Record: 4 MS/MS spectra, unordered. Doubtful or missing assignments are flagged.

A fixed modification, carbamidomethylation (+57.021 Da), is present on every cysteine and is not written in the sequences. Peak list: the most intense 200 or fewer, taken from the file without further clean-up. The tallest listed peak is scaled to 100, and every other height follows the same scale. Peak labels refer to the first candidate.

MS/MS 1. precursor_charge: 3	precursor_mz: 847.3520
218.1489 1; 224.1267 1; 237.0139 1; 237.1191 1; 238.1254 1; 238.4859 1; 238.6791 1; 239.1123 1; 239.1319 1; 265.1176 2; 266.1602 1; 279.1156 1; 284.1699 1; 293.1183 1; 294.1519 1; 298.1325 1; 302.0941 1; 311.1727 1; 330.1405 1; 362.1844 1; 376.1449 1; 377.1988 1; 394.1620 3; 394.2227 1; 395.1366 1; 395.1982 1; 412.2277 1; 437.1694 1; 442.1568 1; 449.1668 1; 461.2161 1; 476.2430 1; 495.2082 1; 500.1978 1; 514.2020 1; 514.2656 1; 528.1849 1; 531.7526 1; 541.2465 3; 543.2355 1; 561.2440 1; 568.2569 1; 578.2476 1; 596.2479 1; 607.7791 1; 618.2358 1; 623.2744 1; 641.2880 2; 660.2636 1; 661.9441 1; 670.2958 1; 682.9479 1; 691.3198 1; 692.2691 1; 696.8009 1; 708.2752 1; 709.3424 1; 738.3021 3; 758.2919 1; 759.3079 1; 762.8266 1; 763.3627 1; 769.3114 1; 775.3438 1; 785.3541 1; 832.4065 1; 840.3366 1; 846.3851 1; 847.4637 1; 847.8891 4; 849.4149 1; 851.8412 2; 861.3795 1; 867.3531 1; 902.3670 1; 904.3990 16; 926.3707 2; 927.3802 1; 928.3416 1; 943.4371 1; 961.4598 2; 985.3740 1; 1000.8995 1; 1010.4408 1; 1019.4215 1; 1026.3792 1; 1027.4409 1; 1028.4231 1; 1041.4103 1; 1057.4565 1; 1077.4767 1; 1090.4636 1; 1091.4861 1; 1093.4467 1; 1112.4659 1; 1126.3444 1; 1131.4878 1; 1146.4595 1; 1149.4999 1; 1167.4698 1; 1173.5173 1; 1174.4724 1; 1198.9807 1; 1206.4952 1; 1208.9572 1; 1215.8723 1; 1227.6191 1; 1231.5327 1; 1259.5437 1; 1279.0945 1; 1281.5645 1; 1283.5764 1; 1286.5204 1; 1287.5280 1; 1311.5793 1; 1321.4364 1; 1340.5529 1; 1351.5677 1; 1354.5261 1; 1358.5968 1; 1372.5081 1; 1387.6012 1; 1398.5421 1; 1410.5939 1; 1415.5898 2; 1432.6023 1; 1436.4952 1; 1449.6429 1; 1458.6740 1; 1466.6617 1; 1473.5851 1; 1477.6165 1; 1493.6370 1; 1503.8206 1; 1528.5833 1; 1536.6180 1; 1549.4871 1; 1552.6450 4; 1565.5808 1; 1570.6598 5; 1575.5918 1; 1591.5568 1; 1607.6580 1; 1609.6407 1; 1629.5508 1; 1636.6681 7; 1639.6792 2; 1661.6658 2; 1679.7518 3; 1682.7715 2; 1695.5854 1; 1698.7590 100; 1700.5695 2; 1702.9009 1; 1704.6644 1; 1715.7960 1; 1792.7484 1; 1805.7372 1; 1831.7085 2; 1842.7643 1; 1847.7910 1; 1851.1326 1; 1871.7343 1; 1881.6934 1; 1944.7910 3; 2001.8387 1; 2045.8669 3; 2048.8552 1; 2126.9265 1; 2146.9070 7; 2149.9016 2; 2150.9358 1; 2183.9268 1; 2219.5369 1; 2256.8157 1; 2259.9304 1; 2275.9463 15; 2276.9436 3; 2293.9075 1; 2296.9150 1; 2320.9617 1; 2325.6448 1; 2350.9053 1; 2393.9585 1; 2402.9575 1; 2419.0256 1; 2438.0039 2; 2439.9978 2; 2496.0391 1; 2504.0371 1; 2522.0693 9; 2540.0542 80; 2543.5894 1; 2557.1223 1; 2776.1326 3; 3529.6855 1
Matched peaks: 218.1489 is y2 | 541.2465 is y4 | 670.2958 is y5 | 904.3990 is y7 | 1041.4103 is y8 | 1112.4659 is y9 | 851.8412 is y14^2+ | 1831.7085 is y15 | 1944.7910 is y16 | 2045.8669 is y17 | 2146.9070 is y18 | 2275.9463 is y19 | 265.1176 is b2 | 394.1620 is b3 | 495.2082 is b4 | 596.2479 is b5 | 709.3424 is b6 | 1286.5204 is b10 | 1636.6681 is b14 | 867.3531 is b15^2+ | 2393.9585 is b20 | 376.1449 is b3-18 | 578.2476 is b5-18 | 691.3198 is b6-18 | 1340.5529 is b11-17 | 1410.5939 is b12-18 | 237.1191 is a2 | 2540.0542 is precursor | 395.1366 is int(CYA) | 449.1668 is int(KCC) | 758.2919 is int(PHECYA) | 2276.9436 is y19 iso1
Proposed peptide: TYETTLEKCCAAADPHECYAK + a sodium ion in place of a proton (+21.982 Da) (site open) (0.90)

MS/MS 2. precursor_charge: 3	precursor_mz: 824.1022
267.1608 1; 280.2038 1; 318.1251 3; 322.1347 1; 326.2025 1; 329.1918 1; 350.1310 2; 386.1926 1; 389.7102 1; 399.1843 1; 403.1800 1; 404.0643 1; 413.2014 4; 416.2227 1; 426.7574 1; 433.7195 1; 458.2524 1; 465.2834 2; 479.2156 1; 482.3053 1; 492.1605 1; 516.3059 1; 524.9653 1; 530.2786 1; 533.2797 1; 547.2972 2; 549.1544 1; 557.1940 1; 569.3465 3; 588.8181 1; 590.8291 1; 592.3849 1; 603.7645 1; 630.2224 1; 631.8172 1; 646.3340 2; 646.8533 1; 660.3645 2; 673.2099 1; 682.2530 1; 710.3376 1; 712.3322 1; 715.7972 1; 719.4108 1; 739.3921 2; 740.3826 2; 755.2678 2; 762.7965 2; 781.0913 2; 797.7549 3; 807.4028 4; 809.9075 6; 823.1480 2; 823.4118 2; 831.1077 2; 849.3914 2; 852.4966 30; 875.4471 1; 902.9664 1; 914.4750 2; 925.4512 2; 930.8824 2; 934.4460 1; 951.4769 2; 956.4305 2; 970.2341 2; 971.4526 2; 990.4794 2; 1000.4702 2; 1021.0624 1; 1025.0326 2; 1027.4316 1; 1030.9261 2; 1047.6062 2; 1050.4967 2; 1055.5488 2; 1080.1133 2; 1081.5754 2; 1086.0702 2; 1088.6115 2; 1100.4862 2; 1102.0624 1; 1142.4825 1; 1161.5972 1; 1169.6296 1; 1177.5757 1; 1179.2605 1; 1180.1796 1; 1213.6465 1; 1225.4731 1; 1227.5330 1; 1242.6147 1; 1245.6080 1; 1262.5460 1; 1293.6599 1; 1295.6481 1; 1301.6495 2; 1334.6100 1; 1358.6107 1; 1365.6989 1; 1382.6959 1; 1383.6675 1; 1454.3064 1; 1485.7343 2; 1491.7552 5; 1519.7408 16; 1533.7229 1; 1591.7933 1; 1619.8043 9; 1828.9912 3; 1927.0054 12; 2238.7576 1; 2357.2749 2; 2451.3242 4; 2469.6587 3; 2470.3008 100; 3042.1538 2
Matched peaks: -
Proposed peptide: no reliable match

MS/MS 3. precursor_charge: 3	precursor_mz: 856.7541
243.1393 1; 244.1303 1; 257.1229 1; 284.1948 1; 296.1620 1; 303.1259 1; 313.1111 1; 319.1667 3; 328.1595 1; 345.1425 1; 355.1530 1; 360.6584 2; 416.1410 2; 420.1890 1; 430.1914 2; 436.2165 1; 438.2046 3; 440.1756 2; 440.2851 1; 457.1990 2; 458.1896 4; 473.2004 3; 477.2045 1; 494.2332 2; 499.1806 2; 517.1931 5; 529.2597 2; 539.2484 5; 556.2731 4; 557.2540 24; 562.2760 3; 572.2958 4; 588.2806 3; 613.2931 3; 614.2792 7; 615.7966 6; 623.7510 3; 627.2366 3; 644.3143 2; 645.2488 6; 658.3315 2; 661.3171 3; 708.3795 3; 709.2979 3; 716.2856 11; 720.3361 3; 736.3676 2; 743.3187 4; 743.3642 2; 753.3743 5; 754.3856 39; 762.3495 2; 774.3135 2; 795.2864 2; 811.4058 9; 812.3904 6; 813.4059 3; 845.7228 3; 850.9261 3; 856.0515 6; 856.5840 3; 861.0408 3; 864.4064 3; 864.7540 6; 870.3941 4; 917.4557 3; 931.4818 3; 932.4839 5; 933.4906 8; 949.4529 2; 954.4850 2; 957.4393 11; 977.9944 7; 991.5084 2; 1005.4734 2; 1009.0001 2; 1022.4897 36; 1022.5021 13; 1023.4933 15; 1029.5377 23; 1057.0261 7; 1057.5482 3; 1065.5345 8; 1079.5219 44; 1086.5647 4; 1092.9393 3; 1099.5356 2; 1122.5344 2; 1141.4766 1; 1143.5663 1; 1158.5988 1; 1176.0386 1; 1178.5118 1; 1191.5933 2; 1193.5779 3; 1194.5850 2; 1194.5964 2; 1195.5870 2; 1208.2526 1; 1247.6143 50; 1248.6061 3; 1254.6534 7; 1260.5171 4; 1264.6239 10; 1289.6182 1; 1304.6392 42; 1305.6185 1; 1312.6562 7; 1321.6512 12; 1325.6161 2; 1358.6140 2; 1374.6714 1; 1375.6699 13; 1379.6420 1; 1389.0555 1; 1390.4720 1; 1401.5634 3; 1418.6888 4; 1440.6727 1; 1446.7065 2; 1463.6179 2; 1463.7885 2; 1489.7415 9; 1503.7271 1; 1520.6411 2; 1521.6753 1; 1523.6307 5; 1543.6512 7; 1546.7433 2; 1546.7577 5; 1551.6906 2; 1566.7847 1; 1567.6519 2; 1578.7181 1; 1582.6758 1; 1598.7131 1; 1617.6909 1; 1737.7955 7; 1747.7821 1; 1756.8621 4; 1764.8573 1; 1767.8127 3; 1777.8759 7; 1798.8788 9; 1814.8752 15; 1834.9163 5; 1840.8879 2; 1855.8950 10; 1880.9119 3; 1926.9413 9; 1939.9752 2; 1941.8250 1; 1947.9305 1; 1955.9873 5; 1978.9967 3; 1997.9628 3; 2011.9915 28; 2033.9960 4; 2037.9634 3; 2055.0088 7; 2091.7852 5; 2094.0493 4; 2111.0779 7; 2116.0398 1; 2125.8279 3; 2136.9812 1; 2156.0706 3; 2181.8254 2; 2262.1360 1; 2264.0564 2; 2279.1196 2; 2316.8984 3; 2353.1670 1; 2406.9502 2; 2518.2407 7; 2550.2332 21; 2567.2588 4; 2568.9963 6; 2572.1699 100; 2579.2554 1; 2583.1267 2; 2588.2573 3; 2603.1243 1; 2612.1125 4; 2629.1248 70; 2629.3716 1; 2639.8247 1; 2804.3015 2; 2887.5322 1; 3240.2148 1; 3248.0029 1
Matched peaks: -
Proposed peptide: not identified

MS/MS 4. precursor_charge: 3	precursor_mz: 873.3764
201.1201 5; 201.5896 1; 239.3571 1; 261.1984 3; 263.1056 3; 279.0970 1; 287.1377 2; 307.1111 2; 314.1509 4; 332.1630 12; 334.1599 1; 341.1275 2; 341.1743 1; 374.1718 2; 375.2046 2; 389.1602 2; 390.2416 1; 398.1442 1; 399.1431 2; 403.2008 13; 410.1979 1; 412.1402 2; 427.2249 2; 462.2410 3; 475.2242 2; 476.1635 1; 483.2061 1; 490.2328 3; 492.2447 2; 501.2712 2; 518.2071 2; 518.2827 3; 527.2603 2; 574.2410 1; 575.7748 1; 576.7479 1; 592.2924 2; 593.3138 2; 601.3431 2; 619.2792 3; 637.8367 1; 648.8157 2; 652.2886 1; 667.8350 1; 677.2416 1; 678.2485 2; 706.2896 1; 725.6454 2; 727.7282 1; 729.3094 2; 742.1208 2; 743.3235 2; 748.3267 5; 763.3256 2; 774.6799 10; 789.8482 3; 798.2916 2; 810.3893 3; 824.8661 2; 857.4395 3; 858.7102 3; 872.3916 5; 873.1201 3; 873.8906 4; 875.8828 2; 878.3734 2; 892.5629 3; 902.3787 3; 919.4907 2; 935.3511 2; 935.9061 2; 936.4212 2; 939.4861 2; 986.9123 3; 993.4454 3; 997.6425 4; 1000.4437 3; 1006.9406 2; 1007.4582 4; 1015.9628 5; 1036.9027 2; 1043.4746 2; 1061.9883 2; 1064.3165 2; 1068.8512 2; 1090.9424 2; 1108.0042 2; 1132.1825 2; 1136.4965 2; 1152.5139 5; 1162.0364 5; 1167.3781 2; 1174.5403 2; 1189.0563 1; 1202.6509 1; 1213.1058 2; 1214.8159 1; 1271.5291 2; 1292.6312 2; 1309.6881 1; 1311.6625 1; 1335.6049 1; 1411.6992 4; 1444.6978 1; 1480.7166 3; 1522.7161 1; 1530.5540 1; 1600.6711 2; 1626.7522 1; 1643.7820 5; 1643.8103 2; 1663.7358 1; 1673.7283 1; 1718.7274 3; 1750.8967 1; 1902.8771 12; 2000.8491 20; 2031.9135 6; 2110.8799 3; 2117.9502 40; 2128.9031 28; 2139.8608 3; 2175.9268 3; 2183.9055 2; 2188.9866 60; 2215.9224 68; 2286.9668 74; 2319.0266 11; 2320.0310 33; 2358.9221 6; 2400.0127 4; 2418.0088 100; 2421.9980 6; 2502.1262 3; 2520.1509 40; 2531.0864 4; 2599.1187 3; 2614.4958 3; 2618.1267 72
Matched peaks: 518.2827 is y4 | 810.3893 is y6 | 527.2603 is y8^2+ | 1411.6992 is y11 | 789.8482 is y12^2+ | 935.9061 is y14^2+ | 1000.4437 is y15^2+ | 2128.9031 is y16 | 2215.9224 is y17 | 2286.9668 is y18 | 2418.0088 is y19 | 2531.0864 is y20 | 201.1201 is b2 | 332.1630 is b3 | 403.2008 is b4 | 490.2328 is b5 | 619.2792 is b6 | 748.3267 is b7 | 2358.9221 is b19 | 1292.6312 is y10-18 | 1480.7166 is y12-98 | 1643.7820 is y13-98 | 2110.8799 is y16-18 | 1015.9628 is y16-98^2+ | 2117.9502 is y17-98 | 2188.9866 is y18-98 | 2320.0310 is y19-98 | 2400.0127 is y19-18 | 314.1509 is b3-18 | 375.2046 is a4 | 462.2410 is a5 | 2618.1267 is precursor | 501.2712 is int(KEDK)
Proposed peptide: SLMASEEEYS[Phospho]TKEDKYEEEIK (0.85) or SLMASEEEYST[Phospho]KEDKYEEEIK (0.05)
Localization is not certain.

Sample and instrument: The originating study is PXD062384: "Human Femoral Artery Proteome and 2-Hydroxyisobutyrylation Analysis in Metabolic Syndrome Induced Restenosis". The analysed material came from Homo sapiens. Proteolysis: trypsin. These spectra were measured on timsTOF Pro. Fragment m/z values are singly charged equivalents where a charge could be assigned, and as recorded otherwise.